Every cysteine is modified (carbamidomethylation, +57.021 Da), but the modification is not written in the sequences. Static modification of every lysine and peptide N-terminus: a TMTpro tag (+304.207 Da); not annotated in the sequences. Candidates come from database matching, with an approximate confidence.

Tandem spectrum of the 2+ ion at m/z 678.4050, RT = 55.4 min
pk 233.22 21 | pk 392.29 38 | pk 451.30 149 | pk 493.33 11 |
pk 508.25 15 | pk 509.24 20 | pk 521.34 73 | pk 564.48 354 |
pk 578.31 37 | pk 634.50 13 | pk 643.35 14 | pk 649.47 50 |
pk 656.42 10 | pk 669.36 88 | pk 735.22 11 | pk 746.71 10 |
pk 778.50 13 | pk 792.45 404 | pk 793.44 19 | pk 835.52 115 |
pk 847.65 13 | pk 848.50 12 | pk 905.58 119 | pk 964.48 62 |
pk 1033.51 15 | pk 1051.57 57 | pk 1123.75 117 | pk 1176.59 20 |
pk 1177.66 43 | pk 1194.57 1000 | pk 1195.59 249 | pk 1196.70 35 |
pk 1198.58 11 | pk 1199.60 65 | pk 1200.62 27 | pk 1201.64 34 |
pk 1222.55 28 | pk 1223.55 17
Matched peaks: 392.29 = b1, 451.30 = y1, 493.33 = a2, 521.34 = b2, 669.36 = parent-H2O²⁺, 835.52 = y5, 848.50 = b5, 905.58 = b6, 964.48 = y6
Potential peptides:
1) SEIVDGK [medium, 70%]

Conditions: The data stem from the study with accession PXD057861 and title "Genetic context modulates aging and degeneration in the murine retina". The biological material was derived from Mus musculus. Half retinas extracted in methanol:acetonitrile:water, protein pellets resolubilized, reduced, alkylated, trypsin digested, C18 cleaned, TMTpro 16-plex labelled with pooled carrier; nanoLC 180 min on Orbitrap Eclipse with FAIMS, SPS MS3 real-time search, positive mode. Conditions of this sample: material: retina; mixed conditions: nine mouse strains at 4, 12 and 18 months, both sexes, plus pooled carrier channel. Protein cleavage by trypsin. Acquired on Orbitrap Eclipse with CID. The fragment scans are low resolution (about ±0.5 m/z).